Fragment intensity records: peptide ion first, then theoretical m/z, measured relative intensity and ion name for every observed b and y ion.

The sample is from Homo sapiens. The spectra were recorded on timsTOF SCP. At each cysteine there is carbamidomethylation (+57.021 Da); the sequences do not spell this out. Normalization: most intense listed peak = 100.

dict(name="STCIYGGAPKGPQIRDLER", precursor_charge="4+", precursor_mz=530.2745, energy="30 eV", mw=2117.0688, mz_array=[349.118, 401.233, 417.246, 532.273, 542.299, 595.287, 606.346, 654.873, 659.316, 688.374, 690.391, 718.902, 739.308, 747.413, 801.458, 828.944, 885.487, 965.502, 1026.569, 1308.738], intensity_array=[56.9, 18.3, 35.9, 35.9, 55.6, 46.4, 45.1, 85.0, 36.6, 22.9, 51.6, 41.2, 32.7, 100.0, 43.1, 53.6, 57.5, 32.0, 22.2, 38.6], ion=["b_3", "y_6++", "y_3", "y_4", "y_9++", "b_12++", "y_10++", "y_11++", "b_13++", "y_5", "y_12++", "y_13++", "b_7", "y_14++", "y_6", "y_15++", "y_16++", "y_17++", "y_8", "y_11"])

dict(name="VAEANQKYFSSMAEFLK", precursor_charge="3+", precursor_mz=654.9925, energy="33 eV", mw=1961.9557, mz_array=[260.197, 300.155, 371.198, 407.265, 413.212, 485.235, 526.264, 536.308, 607.345, 613.294, 613.296, 675.842, 738.385, 739.871, 741.389, 778.856, 796.893, 825.417, 832.411, 896.932, 904.452, 912.450, 932.451, 1051.521, 1059.518, 1222.581], intensity_array=[31.5, 37.1, 39.2, 43.4, 15.4, 48.2, 14.0, 37.1, 70.6, 30.8, 51.0, 46.9, 33.6, 39.2, 6.3, 39.9, 30.8, 28.7, 42.0, 67.1, 33.6, 100.0, 85.3, 16.1, 28.0, 32.9], ion=["y_2", "b_3", "b_7++", "y_3", "y_7++", "b_5", "b_9++", "y_4", "y_5", "b_6", "b_11++", "y_11++", "y_6", "y_12++", "b_7", "b_14++", "y_13++", "y_7", "y_14++", "y_15++", "b_8", "y_8", "y_16++", "b_9", "y_9", "y_10"])

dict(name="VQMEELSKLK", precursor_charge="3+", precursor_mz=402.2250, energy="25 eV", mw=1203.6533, mz_array=[260.197, 359.175, 388.292, 475.324, 488.217, 489.270, 553.300, 588.408, 717.451, 846.493], intensity_array=[100.0, 77.9, 88.3, 97.4, 62.4, 83.1, 70.1, 93.5, 27.3, 89.6], ion=["y_2", "b_3", "y_3", "y_4", "b_4", "y_8++", "y_9++", "y_5", "y_6", "y_7"])

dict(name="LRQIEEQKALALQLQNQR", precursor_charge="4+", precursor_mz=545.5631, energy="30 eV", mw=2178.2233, mz_array=[303.178, 320.692, 398.251, 417.220, 511.335, 513.291, 542.317, 545.279, 548.809, 605.351, 640.378, 640.870, 658.363, 697.412, 705.912, 769.420, 770.434, 786.422, 891.497, 897.479, 1025.574], intensity_array=[64.4, 63.6, 65.2, 100.0, 76.3, 71.2, 20.3, 81.3, 52.5, 48.3, 71.2, 61.9, 24.6, 83.9, 50.8, 28.8, 38.1, 19.5, 31.3, 73.7, 43.2], ion=["y_2", "b_5++", "b_3", "y_3", "b_4", "b_8++", "y_9++", "y_4", "b_9++", "b_10++", "b_5", "b_11++", "y_5", "b_12++", "y_12++", "b_6", "y_13++", "y_6", "y_15++", "b_7", "b_8"])

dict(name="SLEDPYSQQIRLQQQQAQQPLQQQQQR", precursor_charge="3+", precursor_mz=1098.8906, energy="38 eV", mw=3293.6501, mz_array=[303.178, 330.166, 431.236, 445.193, 513.278, 542.246, 559.295, 577.307, 676.855, 687.353, 705.309, 740.884, 792.341, 815.412, 868.943, 920.400, 971.984, 989.514, 1025.549, 1048.458, 1124.107], intensity_array=[81.1, 100.0, 38.7, 18.9, 79.3, 28.8, 35.1, 44.1, 60.4, 88.3, 25.2, 90.1, 8.1, 33.3, 62.2, 39.6, 18.0, 19.8, 61.3, 35.1, 38.7], ion=["y_2", "b_3", "y_3", "b_4", "y_8++", "b_5", "y_4", "y_9++", "y_11++", "y_5", "b_6", "y_12++", "b_7", "y_6", "y_14++", "b_8", "b_16++", "y_16++", "y_8", "b_9", "y_18++"])

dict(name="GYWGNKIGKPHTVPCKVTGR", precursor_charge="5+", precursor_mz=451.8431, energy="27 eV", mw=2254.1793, mz_array=[333.188, 409.221, 432.257, 458.755, 560.352, 577.809, 626.335, 690.382, 706.331, 718.893, 720.382, 768.410, 817.435, 819.415, 916.503, 1017.551, 1154.610], intensity_array=[74.5, 58.8, 100.0, 48.4, 23.5, 39.9, 68.6, 32.7, 41.2, 36.6, 36.6, 41.8, 26.1, 15.0, 22.9, 28.8, 25.5], ion=["y_3", "y_7++", "y_4", "y_8++", "y_5", "y_10++", "y_11++", "y_12++", "b_6", "y_13++", "y_6", "b_14++", "y_7", "b_7", "y_8", "y_9", "y_10"])

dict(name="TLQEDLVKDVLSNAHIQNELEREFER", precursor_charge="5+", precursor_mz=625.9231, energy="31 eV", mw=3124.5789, mz_array=[343.198, 368.690, 451.230, 489.754, 571.309, 580.273, 611.297, 675.326, 700.351, 731.868, 800.397, 832.436, 835.916, 1042.530], intensity_array=[33.3, 58.2, 18.4, 66.7, 48.9, 20.6, 13.5, 40.4, 42.6, 100.0, 40.4, 60.3, 46.8, 61.0], ion=["b_3", "y_5++", "y_3", "y_7++", "b_10++", "y_4", "y_9++", "y_10++", "b_6", "y_11++", "y_12++", "b_15++", "y_13++", "y_17++"])

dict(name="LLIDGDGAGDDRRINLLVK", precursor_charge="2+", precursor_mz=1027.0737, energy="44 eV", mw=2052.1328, mz_array=[227.175, 340.259, 472.349, 684.356, 812.415, 927.442, 1011.679], intensity_array=[98.1, 100.0, 64.2, 47.2, 18.9, 18.9, 18.9], ion=["b_2", "b_3", "y_4", "b_7", "b_9", "b_10", "y_8"])

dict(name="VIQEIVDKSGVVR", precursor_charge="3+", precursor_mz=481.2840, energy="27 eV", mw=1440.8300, mz_array=[430.253, 430.277, 470.261, 486.795, 517.309, 551.317, 615.346, 645.404, 671.888, 760.431, 859.500, 1101.626], intensity_array=[100.0, 20.4, 70.9, 82.8, 80.7, 69.9, 82.8, 54.8, 69.9, 22.6, 64.5, 52.7], ion=["y_8++", "y_4", "b_4", "y_9++", "y_5", "y_10++", "y_11++", "y_6", "y_12++", "y_7", "y_8", "y_10"])

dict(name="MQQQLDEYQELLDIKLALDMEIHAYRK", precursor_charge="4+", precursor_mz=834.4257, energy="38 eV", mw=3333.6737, mz_array=[260.106, 303.214, 337.690, 388.165, 394.232, 466.277, 516.224, 524.274, 537.314, 581.787, 629.308, 673.848, 674.373, 730.390, 787.457, 794.437, 850.979, 873.377, 916.500, 965.035, 1021.577, 1036.440, 1047.540, 1086.098, 1144.578, 1150.128, 1275.651], intensity_array=[100.0, 33.6, 51.5, 64.9, 74.6, 37.3, 62.0, 84.3, 75.4, 41.8, 82.1, 62.7, 72.4, 71.6, 17.2, 47.8, 41.0, 6.7, 30.6, 52.2, 32.1, 40.3, 53.7, 59.7, 22.4, 40.3, 16.4], ion=["b_2", "y_2", "y_5++", "b_3", "y_6++", "y_3", "b_4", "y_8++", "y_4", "y_9++", "b_5", "y_11++", "y_5", "y_12++", "y_6", "y_13++", "y_14++", "b_7", "y_7", "y_16++", "y_17++", "b_8", "y_8", "y_18++", "b_19++", "y_19++", "y_10"])

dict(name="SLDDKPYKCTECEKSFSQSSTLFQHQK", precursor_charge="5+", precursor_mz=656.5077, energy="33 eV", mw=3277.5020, mz_array=[275.171, 344.182, 400.724, 412.230, 431.177, 451.248, 540.289, 554.261, 559.272, 645.826, 656.325, 687.357, 749.321, 800.441, 901.489, 988.521, 1075.553], intensity_array=[24.8, 58.9, 50.4, 69.0, 49.6, 31.0, 27.1, 32.6, 34.9, 48.8, 34.1, 100.0, 49.6, 41.1, 34.9, 45.7, 42.6], ion=["y_2", "y_5++", "y_6++", "y_3", "b_4", "y_7++", "y_4", "b_9++", "b_5", "y_11++", "b_6", "y_5", "b_12++", "y_6", "y_7", "y_8", "y_9"])